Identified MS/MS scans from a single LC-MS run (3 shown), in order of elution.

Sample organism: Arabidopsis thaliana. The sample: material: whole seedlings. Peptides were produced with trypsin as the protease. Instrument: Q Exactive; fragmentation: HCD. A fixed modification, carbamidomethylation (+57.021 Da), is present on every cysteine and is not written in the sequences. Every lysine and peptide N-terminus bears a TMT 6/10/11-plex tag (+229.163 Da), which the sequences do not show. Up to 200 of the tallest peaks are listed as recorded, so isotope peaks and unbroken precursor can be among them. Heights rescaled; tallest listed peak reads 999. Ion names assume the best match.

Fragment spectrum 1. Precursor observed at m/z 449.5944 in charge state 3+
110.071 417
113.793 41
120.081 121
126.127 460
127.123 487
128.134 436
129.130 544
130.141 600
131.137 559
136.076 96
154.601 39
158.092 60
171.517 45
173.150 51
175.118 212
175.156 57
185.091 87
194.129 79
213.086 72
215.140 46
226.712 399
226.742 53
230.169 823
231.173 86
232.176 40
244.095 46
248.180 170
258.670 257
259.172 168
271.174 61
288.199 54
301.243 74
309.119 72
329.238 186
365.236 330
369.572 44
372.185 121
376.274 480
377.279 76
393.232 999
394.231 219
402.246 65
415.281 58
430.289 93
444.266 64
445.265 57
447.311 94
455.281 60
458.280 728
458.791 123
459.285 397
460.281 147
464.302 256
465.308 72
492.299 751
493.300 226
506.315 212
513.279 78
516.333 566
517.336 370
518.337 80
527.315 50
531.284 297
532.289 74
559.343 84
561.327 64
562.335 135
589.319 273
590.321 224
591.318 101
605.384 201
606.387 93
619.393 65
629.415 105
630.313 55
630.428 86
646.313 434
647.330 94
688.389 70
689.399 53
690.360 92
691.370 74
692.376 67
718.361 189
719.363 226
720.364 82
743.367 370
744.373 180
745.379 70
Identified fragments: 376.27 is y1, 516.33 is y3, 258.67 is y3++, 629.42 is y4, 329.24 is b1, 458.28 is b2, 589.32 is b3, 718.36 is b4, 301.24 is a1, 430.29 is a2, 561.33 is a3, 690.36 is a4, 230.17 is tag ion, 126.13 is reporter, 127.12 is reporter, 128.13 is reporter, 129.13 is reporter, 130.14 is reporter, 131.14 is reporter, 231.17 is tag ion M+1, 259.17 is y3++ M+1, 377.28 is y1 M+1, 459.29 is b2 M+1, 460.28 is b2 M+2, 517.34 is y3 M+1, 518.34 is y3 M+2, 630.43 is y4 M+1, 691.37 is a4 M+1, 692.38 is a4 M+2
Peptide: VEMELGT(-h2o)K
ID confidence: 90%
Calculated monoisotopic mass: 1345.7681 Da
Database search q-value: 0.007

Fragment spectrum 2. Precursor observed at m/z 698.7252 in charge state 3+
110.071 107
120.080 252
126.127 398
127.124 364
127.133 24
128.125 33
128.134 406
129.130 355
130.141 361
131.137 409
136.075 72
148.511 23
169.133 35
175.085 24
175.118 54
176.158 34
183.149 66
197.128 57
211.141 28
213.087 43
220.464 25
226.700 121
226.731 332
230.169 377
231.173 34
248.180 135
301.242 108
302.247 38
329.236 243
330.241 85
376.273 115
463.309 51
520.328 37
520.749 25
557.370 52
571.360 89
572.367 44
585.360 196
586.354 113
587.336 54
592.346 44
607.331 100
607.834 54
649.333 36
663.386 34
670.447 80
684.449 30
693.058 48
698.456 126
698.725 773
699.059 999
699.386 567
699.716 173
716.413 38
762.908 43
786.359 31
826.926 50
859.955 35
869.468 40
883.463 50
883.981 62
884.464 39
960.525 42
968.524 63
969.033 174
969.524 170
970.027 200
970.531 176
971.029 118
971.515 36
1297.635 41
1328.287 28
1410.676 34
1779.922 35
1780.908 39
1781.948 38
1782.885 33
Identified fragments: 376.27 is y1, 463.31 is y2, 592.35 is y3, 663.39 is y4, 520.75 is y7++, 1297.64 is y10, 649.33 is y10++, 1410.68 is y11, 826.93 is y13++, 883.46 is y14++, 329.24 is b1, 571.36 is b3, 684.45 is b4, 301.24 is a1, 693.06 is parent-NH3+++, 698.73 is parent+++, 230.17 is tag ion, 126.13 is reporter, 127.12 is reporter, 127.13 is reporter, 128.13 is reporter, 128.13 is reporter, 129.13 is reporter, 130.14 is reporter, 131.14 is reporter, 231.17 is tag ion M+1, 302.25 is a1 M+1, 330.24 is b1 M+1, 572.37 is b3 M+1, 699.06 is parent+++ M+1, 699.39 is parent+++ M+2, 699.72 is parent+++ M+3
Peptide: VLEIIGISPEEAESK plus a sodium ion in place of a proton (+21.982 Da), site not determined
ID confidence: 90%

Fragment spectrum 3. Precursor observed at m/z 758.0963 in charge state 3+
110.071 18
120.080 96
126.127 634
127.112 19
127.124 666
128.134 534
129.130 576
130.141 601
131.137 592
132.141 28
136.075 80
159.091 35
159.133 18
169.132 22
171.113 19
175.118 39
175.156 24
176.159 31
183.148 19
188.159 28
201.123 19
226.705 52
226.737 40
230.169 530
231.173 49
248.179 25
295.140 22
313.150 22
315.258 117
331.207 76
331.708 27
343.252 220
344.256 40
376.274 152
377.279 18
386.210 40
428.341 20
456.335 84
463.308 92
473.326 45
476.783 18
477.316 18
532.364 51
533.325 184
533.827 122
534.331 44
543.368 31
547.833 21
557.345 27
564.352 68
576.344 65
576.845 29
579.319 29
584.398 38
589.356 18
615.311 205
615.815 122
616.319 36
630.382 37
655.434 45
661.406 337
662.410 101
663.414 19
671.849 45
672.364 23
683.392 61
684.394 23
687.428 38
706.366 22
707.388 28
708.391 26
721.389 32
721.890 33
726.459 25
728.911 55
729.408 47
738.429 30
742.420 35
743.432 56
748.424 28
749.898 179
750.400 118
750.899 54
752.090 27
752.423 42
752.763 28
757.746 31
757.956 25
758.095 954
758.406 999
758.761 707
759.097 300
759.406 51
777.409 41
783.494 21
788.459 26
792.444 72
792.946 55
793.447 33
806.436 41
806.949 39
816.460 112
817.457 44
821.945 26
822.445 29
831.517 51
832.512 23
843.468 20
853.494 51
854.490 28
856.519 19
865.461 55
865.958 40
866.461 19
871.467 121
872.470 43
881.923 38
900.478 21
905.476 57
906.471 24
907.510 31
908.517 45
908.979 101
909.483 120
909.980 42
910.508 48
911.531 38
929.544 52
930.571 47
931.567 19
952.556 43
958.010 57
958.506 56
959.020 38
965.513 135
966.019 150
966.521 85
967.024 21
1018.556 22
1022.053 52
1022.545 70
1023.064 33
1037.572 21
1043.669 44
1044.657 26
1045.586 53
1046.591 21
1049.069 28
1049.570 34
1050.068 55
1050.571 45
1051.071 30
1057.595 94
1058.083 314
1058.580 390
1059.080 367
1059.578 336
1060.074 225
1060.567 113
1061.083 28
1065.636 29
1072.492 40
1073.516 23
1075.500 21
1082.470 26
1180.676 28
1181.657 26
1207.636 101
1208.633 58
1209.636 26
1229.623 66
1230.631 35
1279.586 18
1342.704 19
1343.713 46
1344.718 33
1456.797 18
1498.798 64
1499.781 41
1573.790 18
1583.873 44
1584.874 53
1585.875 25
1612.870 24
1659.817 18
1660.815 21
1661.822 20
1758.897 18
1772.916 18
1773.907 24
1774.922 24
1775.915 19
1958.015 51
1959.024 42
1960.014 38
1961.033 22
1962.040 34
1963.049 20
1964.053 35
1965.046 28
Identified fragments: 376.27 is y1, 463.31 is y2, 564.35 is y3, 661.41 is y4, 331.21 is y4++, 831.52 is y6, 930.57 is y7, 1043.67 is y8, 1180.68 is y9, 1343.71 is y10, 672.36 is y10++, 1456.80 is y11, 728.91 is y11++, 821.95 is y13++, 865.46 is y14++, 908.98 is y15++, 965.51 is y16++, 343.25 is b1, 456.34 is b2, 543.37 is b3, 687.43 is b5, 816.46 is b6, 929.54 is b7, 1229.62 is b9, 1342.70 is b10, 1498.80 is b12, 900.48 is y15-NH3++, 911.53 is b7-H2O, 315.26 is a1, 428.34 is a2, 788.46 is a6, 752.09 is parent-H2O+++, 752.42 is parent-NH3+++, 758.10 is parent+++, 136.08 is imm Y, 230.17 is tag ion, 126.13 is reporter, 127.12 is reporter, 128.13 is reporter, 129.13 is reporter, 130.14 is reporter, 131.14 is reporter, 132.14 is reporter M+1, 231.17 is tag ion M+1, 331.71 is y4++ M+1, 344.26 is b1 M+1, 377.28 is y1 M+1, 662.41 is y4 M+1, 663.41 is y4 M+2, 729.41 is y11++ M+1, 752.76 is parent-NH3+++ M+1, 817.46 is b6 M+1, 822.45 is y13++ M+1, 832.51 is y6 M+1, 865.96 is y14++ M+1, 866.46 is y14++ M+2, 909.48 is y15++ M+1, 909.98 is y15++ M+2, 931.57 is y7 M+1, 966.02 is y16++ M+1, 966.52 is y16++ M+2, 967.02 is y16++ M+3, 1044.66 is y8 M+1, 1230.63 is b9 M+1, 1344.72 is y10 M+1, 1499.78 is b12 M+1
Peptide: LLSSGELYDIVGIPTSK with a sodium ion in place of a proton (+21.982 Da) (unlocalised)
ID confidence: 90%